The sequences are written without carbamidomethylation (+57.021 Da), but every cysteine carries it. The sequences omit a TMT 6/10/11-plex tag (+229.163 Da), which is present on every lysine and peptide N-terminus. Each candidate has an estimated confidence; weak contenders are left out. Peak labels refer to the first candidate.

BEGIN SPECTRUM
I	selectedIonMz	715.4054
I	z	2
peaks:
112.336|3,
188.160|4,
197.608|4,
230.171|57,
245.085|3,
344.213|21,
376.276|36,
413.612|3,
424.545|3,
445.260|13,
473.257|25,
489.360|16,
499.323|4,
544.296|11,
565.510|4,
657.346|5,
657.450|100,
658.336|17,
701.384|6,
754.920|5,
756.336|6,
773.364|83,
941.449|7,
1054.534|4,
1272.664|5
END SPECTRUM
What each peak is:
  230.171 cleaved tag
  344.213 b1
  376.276 y1
  445.260 a2
  473.257 b2
  489.360 y2
  544.296 b3
  657.450 y4
  658.336 b4
  756.336 b5-NH3
  773.364 b5
  941.449 b7
  1054.534 b8
Assignment: NEANDPALK [99%]
Cleavages seen: 7 of 8
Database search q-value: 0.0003
From protein: Tyrosine-protein kinase SYK (SYK, P43405)
Protein positions: 406-414
Precursor neutral mass: 1428.796 Da
Order not shown by the fragments: P6-A7

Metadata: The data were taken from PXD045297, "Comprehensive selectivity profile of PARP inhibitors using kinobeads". Sample origin: Homo sapiens. Kinobeads competition pull-down with PARP inhibitors (olaparib, talazoparib, niraparib) in a lysate mix of human cell lines and placenta, in a 9-point dose-response with TMT quantification. The aim is to find kinase off-targets of each inhibitor. Sample details: material: lysate mix of HEK293, K-562, HepG2 cells and placenta; method: kinobeads pull-down, TMT labelled. Proteins were proteolysed with trypsin.